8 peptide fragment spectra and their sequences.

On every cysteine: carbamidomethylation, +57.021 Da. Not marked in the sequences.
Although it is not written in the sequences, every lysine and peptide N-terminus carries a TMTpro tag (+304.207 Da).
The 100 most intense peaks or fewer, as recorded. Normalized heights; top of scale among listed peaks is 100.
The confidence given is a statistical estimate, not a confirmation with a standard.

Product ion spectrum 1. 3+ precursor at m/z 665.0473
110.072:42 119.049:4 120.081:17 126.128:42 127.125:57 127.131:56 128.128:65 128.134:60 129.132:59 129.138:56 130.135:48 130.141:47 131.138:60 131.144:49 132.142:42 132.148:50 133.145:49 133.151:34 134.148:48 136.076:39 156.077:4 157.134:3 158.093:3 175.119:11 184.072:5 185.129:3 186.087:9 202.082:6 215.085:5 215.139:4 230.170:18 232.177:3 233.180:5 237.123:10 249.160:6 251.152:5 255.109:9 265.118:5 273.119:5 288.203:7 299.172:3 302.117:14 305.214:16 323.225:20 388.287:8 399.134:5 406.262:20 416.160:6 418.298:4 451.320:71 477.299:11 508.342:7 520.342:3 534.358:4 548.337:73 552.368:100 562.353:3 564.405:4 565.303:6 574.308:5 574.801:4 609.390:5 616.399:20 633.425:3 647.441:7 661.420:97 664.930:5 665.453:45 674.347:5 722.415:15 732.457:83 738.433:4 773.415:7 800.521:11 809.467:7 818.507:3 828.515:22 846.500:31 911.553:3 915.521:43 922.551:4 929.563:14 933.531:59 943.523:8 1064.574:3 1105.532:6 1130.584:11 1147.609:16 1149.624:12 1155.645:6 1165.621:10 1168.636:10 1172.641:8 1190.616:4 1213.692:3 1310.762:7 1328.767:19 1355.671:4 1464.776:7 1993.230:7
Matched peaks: 126.128 -> reporter ion, 127.125 -> reporter ion, 127.131 -> reporter ion, 128.128 -> reporter ion, 128.134 -> reporter ion, 129.132 -> reporter ion, 129.138 -> reporter ion, 130.135 -> reporter ion, 130.141 -> reporter ion, 131.138 -> reporter ion, 131.144 -> reporter ion, 132.142 -> reporter ion, 132.148 -> reporter ion, 133.145 -> reporter ion, 133.151 -> reporter ion, 134.148 -> reporter ion, 136.076 -> Y immonium, 157.134 -> int(AI-28), 158.093 -> int(AN-28), 184.072 -> int(NS-18), 185.129 -> int(AI), 186.087 -> int(AN), 202.082 -> int(NS), 215.139 -> int(LT), 237.123 -> int(TY-28), 255.109 -> int(ANS-18), 265.118 -> int(TY), 273.119 -> int(ANS), 299.172 -> int(IAN), 305.214 -> intact tag, 406.262 -> b1, 451.320 -> y1, 477.299 -> b2, 520.342 -> a3, 534.358 -> y2-18, 548.337 -> b3, 552.368 -> y2, 633.425 -> a4, 647.441 -> y3-18, 661.420 -> b4, 732.457 -> b5, 818.507 -> a6, 828.515 -> y4, 846.500 -> b6, 911.553 -> y5-18, 915.521 -> b7-18, 929.563 -> y5, 933.531 -> b7, 1064.574 -> b8, 1147.609 -> b9-18, 1165.621 -> b9
Assignment: TAAIANSMTYLTK - 99%
Chemical formula: C76[13C]14H151N17[15N]4O26S | Residues the ladder does not order: Y10-L11

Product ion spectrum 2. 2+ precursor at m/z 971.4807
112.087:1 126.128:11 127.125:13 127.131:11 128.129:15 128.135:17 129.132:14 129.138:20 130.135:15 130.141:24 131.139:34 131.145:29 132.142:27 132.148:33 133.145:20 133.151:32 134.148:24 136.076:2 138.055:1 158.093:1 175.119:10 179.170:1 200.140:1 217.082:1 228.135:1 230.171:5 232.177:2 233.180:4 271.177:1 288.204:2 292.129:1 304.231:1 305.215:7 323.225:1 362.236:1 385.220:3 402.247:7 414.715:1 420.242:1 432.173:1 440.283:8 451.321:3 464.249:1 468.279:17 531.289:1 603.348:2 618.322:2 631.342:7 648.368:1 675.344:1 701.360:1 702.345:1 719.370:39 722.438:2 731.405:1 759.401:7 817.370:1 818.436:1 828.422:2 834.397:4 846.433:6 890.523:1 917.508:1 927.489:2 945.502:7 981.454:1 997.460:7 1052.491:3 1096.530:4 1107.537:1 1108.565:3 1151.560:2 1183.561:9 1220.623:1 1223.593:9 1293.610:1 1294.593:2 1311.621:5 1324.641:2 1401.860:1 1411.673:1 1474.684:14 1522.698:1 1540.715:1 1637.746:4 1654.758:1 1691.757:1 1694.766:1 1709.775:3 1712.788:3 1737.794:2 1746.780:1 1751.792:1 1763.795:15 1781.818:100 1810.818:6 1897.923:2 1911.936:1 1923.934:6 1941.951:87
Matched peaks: 112.087 -> R-17 immonium, 126.128 -> reporter ion, 127.125 -> reporter ion, 127.131 -> reporter ion, 128.129 -> reporter ion, 128.135 -> reporter ion, 129.132 -> reporter ion, 129.138 -> reporter ion, 130.135 -> reporter ion, 130.141 -> reporter ion, 131.139 -> reporter ion, 131.145 -> reporter ion, 132.142 -> reporter ion, 132.148 -> reporter ion, 133.145 -> reporter ion, 133.151 -> reporter ion, 134.148 -> reporter ion, 136.076 -> Y immonium, 158.093 -> y1-17, 175.119 -> y1, 200.140 -> int(NI-28), 217.082 -> int(DT), 228.135 -> int(NI), 271.177 -> y2-17, 288.204 -> y2, 292.129 -> int(YQ), 305.215 -> intact tag, 385.220 -> y3-17, 402.247 -> y3, 432.173 -> int(TSEN), 440.283 -> a1, 468.279 -> b1, 531.289 -> y4, 603.348 -> a2, 618.322 -> y5, 631.342 -> b2, 701.360 -> y6-18, 702.345 -> y6-17, 719.370 -> y6, 731.405 -> a3, 759.401 -> b3, 817.370 -> y7-17, 818.436 -> a4, 828.422 -> b4-18, 834.397 -> y7, 846.433 -> b4, 917.508 -> a5, 927.489 -> b5-18, 945.502 -> b5, 997.460 -> y8, 1096.530 -> y9, 1108.565 -> b6, 1183.561 -> y10, 1223.593 -> b7, 1293.610 -> y11-18, 1294.593 -> y11-17, 1311.621 -> y11, 1324.641 -> b8, 1411.673 -> b9, 1474.684 -> y12, 1522.698 -> b10-18, 1540.715 -> b10, 1637.746 -> b11-17, 1654.758 -> b11, 1941.951 -> p
Assignment: YYQSVYDTSENIR - 99%
Chemical formula: C80[13C]7H129N19[15N]2O29 | Residues the ladder does not order: none

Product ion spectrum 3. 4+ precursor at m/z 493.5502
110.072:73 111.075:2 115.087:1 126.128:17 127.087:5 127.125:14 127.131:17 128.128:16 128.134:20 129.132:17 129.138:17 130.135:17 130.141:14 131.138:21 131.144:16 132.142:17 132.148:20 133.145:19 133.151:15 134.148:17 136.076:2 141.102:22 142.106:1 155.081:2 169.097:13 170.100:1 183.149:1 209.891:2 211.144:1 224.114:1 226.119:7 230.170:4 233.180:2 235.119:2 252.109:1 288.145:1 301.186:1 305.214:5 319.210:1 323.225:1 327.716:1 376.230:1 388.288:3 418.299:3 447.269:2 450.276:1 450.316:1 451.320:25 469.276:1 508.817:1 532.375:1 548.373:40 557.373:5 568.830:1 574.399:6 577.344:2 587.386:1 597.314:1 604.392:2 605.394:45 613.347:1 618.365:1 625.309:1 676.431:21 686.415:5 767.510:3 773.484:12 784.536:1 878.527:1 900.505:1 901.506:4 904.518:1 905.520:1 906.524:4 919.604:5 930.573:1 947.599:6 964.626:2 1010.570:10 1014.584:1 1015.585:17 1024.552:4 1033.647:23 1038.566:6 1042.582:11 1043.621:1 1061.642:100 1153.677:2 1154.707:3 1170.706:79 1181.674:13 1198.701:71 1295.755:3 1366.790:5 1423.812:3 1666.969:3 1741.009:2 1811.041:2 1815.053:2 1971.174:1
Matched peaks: 110.072 -> H immonium, 111.075 -> H immonium+i, 126.128 -> reporter ion, 127.087 -> int(GP-28), 127.125 -> reporter ion, 127.131 -> reporter ion, 128.128 -> reporter ion, 128.134 -> reporter ion, 129.132 -> reporter ion, 129.138 -> reporter ion, 130.135 -> reporter ion, 130.141 -> reporter ion, 131.138 -> reporter ion, 131.144 -> reporter ion, 132.142 -> reporter ion, 132.148 -> reporter ion, 133.145 -> reporter ion, 133.151 -> reporter ion, 134.148 -> reporter ion, 136.076 -> Y immonium, 141.102 -> int(PA-28), 142.106 -> int(PA-28)+i, 155.081 -> int(GP), 169.097 -> int(PA), 170.100 -> int(PA)+i, 183.149 -> int(PL-28), 211.144 -> int(PL), 224.114 -> int(NH-28), 226.119 -> int(PAG), 235.119 -> int(HP), 252.109 -> int(NH), 305.214 -> intact tag, 327.716 -> b3-17^2, 418.299 -> b1, 451.320 -> y1, 548.373 -> y2, 557.373 -> b2-17, 574.399 -> b2, 587.386 -> y3-18, 605.394 -> y3, 625.309 -> int(PLYNH), 676.431 -> y4, 767.510 -> b4-17, 773.484 -> y5, 784.536 -> b4, 919.604 -> a5, 930.573 -> b5-17, 947.599 -> b5, 1033.647 -> a6, 1061.642 -> b6, 1170.706 -> a7, 1181.674 -> b7-17, 1198.701 -> b7, 1295.755 -> b8, 1366.790 -> b9, 1423.812 -> b10, 1971.174 -> p
Assignment: LRPLYNHPAGPK - 99%
Chemical formula: C79[13C]14H149N21[15N]4O21 | Residues the ladder does not order: P3-L4

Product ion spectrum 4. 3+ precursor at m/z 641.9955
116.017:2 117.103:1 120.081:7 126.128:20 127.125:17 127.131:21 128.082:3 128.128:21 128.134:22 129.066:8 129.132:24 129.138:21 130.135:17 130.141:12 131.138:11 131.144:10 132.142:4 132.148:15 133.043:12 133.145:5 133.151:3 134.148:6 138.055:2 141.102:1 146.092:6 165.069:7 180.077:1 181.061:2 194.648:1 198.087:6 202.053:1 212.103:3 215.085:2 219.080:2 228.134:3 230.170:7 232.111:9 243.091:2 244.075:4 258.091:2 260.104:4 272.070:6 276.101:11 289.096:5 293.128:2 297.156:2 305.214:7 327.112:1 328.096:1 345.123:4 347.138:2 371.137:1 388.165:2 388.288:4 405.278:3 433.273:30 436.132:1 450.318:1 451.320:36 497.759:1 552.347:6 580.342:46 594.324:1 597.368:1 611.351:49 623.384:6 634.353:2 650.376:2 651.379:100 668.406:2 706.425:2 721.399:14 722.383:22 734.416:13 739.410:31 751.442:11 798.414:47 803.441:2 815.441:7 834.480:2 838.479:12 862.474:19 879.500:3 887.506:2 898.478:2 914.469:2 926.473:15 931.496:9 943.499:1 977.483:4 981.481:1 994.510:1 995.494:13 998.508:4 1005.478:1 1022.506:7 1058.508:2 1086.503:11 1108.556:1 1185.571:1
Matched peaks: 120.081 -> F immonium, 126.128 -> reporter ion, 127.125 -> reporter ion, 127.131 -> reporter ion, 128.128 -> reporter ion, 128.134 -> reporter ion, 129.132 -> reporter ion, 129.138 -> reporter ion, 130.135 -> reporter ion, 130.141 -> reporter ion, 131.138 -> reporter ion, 131.144 -> reporter ion, 132.142 -> reporter ion, 132.148 -> reporter ion, 133.043 -> C(cam) immonium, 133.145 -> reporter ion, 133.151 -> reporter ion, 134.148 -> reporter ion, 219.080 -> int(AM[Oxidation]), 228.134 -> int(VQ), 276.101 -> int(M[Oxidation]Q), 289.096 -> int(QC), 305.214 -> intact tag, 347.138 -> int(AM[Oxidation]Q), 388.165 -> int(QCV), 405.278 -> a1, 433.273 -> b1, 436.132 -> int(M[Oxidation]QC), 451.320 -> y1, 552.347 -> a2, 580.342 -> b2, 594.324 -> y2-17, 611.351 -> y2, 623.384 -> a3, 634.353 -> b3-17, 651.379 -> b3, 721.399 -> y3-18, 722.383 -> y3-17, 734.416 -> b4-64, 739.410 -> y3, 798.414 -> b4, 838.479 -> y4, 862.474 -> b5-64, 898.478 -> a5, 926.473 -> b5, 981.481 -> y5-17, 998.508 -> y5, 1022.506 -> b6-64, 1058.508 -> a6, 1086.503 -> b6, 1185.571 -> b7
Assignment: QFAM[Oxidation]QCVQCK - 99%
Chemical formula: C69[13C]14H136N18[15N]4O23S3 | Residues the ladder does not order: none

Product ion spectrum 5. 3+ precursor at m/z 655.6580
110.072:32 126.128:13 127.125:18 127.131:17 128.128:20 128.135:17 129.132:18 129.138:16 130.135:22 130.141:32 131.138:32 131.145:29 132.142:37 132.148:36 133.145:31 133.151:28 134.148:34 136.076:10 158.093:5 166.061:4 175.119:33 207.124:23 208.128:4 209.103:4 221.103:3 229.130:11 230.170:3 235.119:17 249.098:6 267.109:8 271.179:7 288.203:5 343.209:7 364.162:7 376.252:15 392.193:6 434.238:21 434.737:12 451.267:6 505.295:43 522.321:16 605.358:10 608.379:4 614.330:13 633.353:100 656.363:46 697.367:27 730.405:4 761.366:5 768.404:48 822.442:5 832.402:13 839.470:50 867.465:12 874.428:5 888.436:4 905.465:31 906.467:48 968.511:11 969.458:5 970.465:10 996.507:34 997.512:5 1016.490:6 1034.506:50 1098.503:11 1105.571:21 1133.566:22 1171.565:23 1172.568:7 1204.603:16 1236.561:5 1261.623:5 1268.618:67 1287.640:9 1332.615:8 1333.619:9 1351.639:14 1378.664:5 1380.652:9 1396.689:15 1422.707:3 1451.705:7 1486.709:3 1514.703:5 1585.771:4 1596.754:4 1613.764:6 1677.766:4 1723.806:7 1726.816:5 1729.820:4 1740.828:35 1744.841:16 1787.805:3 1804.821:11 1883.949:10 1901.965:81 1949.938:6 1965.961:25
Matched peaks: 110.072 -> H immonium, 126.128 -> reporter ion, 127.125 -> reporter ion, 127.131 -> reporter ion, 128.128 -> reporter ion, 128.135 -> reporter ion, 129.132 -> reporter ion, 129.138 -> reporter ion, 130.135 -> reporter ion, 130.141 -> reporter ion, 131.138 -> reporter ion, 131.145 -> reporter ion, 132.142 -> reporter ion, 132.148 -> reporter ion, 133.145 -> reporter ion, 133.151 -> reporter ion, 134.148 -> reporter ion, 136.076 -> Y immonium, 158.093 -> y1-17, 175.119 -> y1, 271.179 -> y2-17, 288.203 -> y2, 364.162 -> int(PHE), 376.252 -> b1, 434.238 -> b5^2, 434.737 -> b5^2+i, 451.267 -> y3, 505.295 -> b2, 605.358 -> a3, 614.330 -> y4, 633.353 -> b3, 697.367 -> y5-64, 730.405 -> b4, 761.366 -> y5, 768.404 -> y6-64, 832.402 -> y6, 839.470 -> a5, 867.465 -> b5, 905.465 -> y7-64, 968.511 -> a6, 969.458 -> y7, 996.507 -> b6, 997.512 -> b6+i, 1034.506 -> y8-64, 1098.503 -> y8, 1105.571 -> a7, 1133.566 -> b7, 1171.565 -> y9-64, 1172.568 -> y9-64+i, 1204.603 -> b8, 1268.618 -> y10-64, 1287.640 -> b9-64, 1332.615 -> y10, 1333.619 -> b9-18, 1351.639 -> b9, 1486.709 -> a10, 1514.703 -> b10, 1613.764 -> b11-64, 1677.766 -> b11
Assignment: AEQPHEHAM[Oxidation]YYLR - 99%
Chemical formula: C81[13C]7H130N22[15N]2O25S | Residues the ladder does not order: none

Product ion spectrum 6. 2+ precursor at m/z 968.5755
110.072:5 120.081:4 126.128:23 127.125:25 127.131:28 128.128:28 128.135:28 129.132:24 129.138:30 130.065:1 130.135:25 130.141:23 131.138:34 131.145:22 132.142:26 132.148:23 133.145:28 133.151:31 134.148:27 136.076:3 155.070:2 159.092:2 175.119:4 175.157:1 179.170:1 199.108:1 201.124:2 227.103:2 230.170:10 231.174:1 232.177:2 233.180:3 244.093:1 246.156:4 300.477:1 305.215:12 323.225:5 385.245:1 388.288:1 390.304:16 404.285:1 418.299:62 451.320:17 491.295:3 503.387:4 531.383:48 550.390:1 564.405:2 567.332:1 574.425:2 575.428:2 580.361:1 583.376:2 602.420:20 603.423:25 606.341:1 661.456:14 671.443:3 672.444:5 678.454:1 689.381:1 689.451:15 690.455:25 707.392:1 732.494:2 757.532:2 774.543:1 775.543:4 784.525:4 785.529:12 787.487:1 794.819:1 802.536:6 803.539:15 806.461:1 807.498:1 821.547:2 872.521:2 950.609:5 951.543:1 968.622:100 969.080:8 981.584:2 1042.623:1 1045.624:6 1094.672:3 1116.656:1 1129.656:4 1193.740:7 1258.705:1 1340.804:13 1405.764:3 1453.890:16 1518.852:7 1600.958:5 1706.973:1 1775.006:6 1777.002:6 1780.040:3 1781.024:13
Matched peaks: 120.081 -> F immonium, 126.128 -> reporter ion, 127.125 -> reporter ion, 127.131 -> reporter ion, 128.128 -> reporter ion, 128.135 -> reporter ion, 129.132 -> reporter ion, 129.138 -> reporter ion, 130.135 -> reporter ion, 130.141 -> reporter ion, 131.138 -> reporter ion, 131.145 -> reporter ion, 132.142 -> reporter ion, 132.148 -> reporter ion, 133.145 -> reporter ion, 133.151 -> reporter ion, 134.148 -> reporter ion, 175.119 -> y1, 246.156 -> y2, 305.215 -> intact tag, 385.245 -> int(SVVV), 390.304 -> a1, 418.299 -> b1, 503.387 -> a2, 531.383 -> b2, 678.454 -> b3, 807.498 -> b4, 872.521 -> y8, 951.543 -> b6, 1042.623 -> y10, 1129.656 -> y11, 1258.705 -> y12, 1405.764 -> y13, 1518.852 -> y14
Assignment: LLFESGLSVVVLEAR - 99%
Chemical formula: C83[13C]7H151N19[15N]2O25 | Residues the ladder does not order: S8-E13

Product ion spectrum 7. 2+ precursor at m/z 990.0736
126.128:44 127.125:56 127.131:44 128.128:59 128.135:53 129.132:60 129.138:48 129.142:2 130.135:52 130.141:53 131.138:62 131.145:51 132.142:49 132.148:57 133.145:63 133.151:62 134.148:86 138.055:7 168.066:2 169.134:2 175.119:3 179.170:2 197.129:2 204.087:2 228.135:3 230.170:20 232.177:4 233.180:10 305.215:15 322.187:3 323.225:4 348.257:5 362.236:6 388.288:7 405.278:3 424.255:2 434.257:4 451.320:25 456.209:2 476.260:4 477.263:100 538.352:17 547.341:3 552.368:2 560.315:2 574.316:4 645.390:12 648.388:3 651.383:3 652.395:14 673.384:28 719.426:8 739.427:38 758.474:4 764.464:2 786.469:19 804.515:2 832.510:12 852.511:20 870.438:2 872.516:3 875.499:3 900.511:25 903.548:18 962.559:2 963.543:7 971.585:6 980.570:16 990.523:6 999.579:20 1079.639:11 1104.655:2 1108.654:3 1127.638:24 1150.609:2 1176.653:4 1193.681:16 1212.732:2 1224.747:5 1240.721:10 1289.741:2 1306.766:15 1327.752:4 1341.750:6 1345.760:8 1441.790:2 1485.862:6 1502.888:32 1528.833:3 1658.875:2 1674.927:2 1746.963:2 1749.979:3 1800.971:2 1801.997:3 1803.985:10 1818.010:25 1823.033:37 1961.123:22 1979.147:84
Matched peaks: 126.128 -> reporter ion, 127.125 -> reporter ion, 127.131 -> reporter ion, 128.128 -> reporter ion, 128.135 -> reporter ion, 129.132 -> reporter ion, 129.138 -> reporter ion, 129.142 -> reporter ion, 130.135 -> reporter ion, 130.141 -> reporter ion, 131.138 -> reporter ion, 131.145 -> reporter ion, 132.142 -> reporter ion, 132.148 -> reporter ion, 133.145 -> reporter ion, 133.151 -> reporter ion, 134.148 -> reporter ion, 169.134 -> int(PV-28), 197.129 -> int(PV), 228.135 -> int(LN), 305.215 -> intact tag, 362.236 -> b1, 424.255 -> int(PVLN), 451.320 -> y1, 477.263 -> b2, 538.352 -> y2, 574.316 -> b3, 645.390 -> a4, 651.383 -> int(PVLNVQ), 652.395 -> y3, 673.384 -> b4, 739.427 -> y4, 758.474 -> a5, 786.469 -> b5, 852.511 -> y5, 872.516 -> a6, 900.511 -> b6, 962.559 -> y6-18, 963.543 -> y6-17, 971.585 -> a7, 980.570 -> y6, 999.579 -> b7, 1079.639 -> y7, 1127.638 -> b8, 1176.653 -> y8-17, 1193.681 -> y8, 1212.732 -> a9, 1240.721 -> b9, 1289.741 -> y9-17, 1306.766 -> y9, 1327.752 -> b10, 1441.790 -> b11, 1485.862 -> y11-17, 1502.888 -> y11, 1528.833 -> b12, 1979.147 -> p
Assignment: GDPVLNVQISNSK - 99%
Chemical formula: C74[13C]14H149N19[15N]4O27 | Residues the ladder does not order: none

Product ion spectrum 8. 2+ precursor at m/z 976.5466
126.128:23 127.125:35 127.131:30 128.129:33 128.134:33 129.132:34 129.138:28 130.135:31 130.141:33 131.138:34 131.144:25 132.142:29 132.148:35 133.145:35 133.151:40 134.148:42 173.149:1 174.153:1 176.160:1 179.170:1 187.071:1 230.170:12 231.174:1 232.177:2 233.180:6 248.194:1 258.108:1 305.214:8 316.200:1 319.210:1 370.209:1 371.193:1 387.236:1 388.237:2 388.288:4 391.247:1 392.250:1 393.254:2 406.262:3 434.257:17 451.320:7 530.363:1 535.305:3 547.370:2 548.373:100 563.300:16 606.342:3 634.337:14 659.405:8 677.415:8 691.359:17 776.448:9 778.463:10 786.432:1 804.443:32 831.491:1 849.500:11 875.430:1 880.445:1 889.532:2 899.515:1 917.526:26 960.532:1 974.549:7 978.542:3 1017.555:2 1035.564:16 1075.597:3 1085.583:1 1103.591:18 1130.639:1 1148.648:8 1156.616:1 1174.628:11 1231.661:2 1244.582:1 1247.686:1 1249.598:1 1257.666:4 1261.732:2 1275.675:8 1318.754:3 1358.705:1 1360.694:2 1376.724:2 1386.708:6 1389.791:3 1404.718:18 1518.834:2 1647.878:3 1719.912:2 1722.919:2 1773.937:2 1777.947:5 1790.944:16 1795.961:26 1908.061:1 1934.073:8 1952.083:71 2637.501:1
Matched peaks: 126.128 -> reporter ion, 127.125 -> reporter ion, 127.131 -> reporter ion, 128.129 -> reporter ion, 128.134 -> reporter ion, 129.132 -> reporter ion, 129.138 -> reporter ion, 130.135 -> reporter ion, 130.141 -> reporter ion, 131.138 -> reporter ion, 131.144 -> reporter ion, 132.142 -> reporter ion, 132.148 -> reporter ion, 133.145 -> reporter ion, 133.151 -> reporter ion, 134.148 -> reporter ion, 187.071 -> int(GE), 258.108 -> int(EAG), 305.214 -> intact tag, 371.193 -> int(EAGL), 406.262 -> a1, 434.257 -> b1, 451.320 -> y1, 530.363 -> y2-18, 535.305 -> a2, 548.373 -> y2, 563.300 -> b2, 606.342 -> a3, 634.337 -> b3, 659.405 -> y3-18, 677.415 -> y3, 691.359 -> b4, 776.448 -> a5, 778.463 -> y4, 786.432 -> b5-18, 804.443 -> b5, 831.491 -> y5-18, 849.500 -> y5, 889.532 -> a6, 899.515 -> b6-18, 917.526 -> b6, 960.532 -> y6-18, 974.549 -> b7, 978.542 -> y6, 1017.555 -> y7-18, 1035.564 -> y7, 1075.597 -> a8, 1085.583 -> b8-18, 1103.591 -> b8, 1130.639 -> y8-18, 1148.648 -> y8, 1156.616 -> b9-18, 1174.628 -> b9, 1247.686 -> a10, 1257.666 -> b10-18, 1261.732 -> y9, 1275.675 -> b10, 1318.754 -> y10, 1376.724 -> a11, 1386.708 -> b11-18, 1389.791 -> y11, 1404.718 -> b11, 1518.834 -> y12, 1952.083 -> p
Assignment: EEAGLLGEATEPK - 99%
Chemical formula: C73[13C]14H144N16[15N]4O29 | Residues the ladder does not order: none

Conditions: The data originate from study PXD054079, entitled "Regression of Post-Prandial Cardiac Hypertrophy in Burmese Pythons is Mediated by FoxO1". Sample source (organism): Python bivittatus. Ventricle lysed in SDS buffer, reduced/alkylated, SP3 digestion with Lys-C/trypsin, TMTpro 16-plex labelling, high-pH reversed-phase fractionation into 12 fractions, nano C18 LC on Q Exactive HF-X, HCD MS2 data-dependent top-15. Proteolysis was carried out with trypsin. The experiment used Q Exactive HF-X as its mass spectrometer. The peak lists were processed by MaxQuant, which moves fragments of known charge to their 1+ m/z.